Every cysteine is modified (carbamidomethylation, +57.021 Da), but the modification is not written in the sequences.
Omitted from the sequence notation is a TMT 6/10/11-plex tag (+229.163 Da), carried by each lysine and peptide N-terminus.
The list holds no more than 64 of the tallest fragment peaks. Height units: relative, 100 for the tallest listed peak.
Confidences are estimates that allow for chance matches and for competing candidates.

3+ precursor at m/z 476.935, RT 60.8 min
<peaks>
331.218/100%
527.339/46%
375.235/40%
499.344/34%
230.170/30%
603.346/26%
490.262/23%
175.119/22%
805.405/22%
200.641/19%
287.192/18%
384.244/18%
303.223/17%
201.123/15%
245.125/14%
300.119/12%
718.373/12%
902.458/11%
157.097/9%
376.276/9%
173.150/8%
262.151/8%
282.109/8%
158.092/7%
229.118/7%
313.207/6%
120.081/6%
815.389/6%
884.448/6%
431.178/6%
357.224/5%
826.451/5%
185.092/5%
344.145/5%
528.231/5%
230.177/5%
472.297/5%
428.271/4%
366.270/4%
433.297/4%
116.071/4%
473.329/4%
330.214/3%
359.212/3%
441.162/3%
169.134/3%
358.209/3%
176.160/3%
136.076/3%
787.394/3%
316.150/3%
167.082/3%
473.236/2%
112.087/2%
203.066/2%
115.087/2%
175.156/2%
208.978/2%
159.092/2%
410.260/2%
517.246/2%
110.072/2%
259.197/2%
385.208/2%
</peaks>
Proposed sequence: TPVPSDIDISR
Conf.: 99%
Calculated mass: 1427.7823 Da; Intensity explained: 78%; Bonds covered: 10 of 10; Observed mass: 1427.783 Da
Interpreted peaks: b1 331.218 | b3 527.339 | y3 375.235 | a3 499.344 | intact tag 230.170 | y5 603.346 | y4 490.262 | y1 175.119 | y7 805.405 | a1 303.223 | int. IS 201.123 | y2-NH3 245.125 | int. PSD 300.119 | y6 718.373 | y8 902.458 | int. PS-CO 157.097 | y2 262.151 | int. PSD-H2O 282.109 | y1-NH3 158.092 | int. DI 229.118 | y8-H2O 884.448 | int. SDID 431.178 | y3-H2O 357.224 | b6 826.451 | int. PS 185.092 | int. DID 344.145 | int. PSDID 528.231 | b2 428.271 | y3-NH3 358.209 | y7-H2O 787.394 | int. SDI 316.150 | int. PS-H2O 167.082 | y4-NH3 473.236 | immonium R-NH3 112.087 | int. SD 203.066 | b2-H2O 410.260

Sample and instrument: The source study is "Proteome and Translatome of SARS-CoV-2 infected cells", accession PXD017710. The sample was sourced from Homo sapiens. Enzymatic digestion was performed using trypsin. MS/MS on Q Exactive HF, fragmentation by HCD.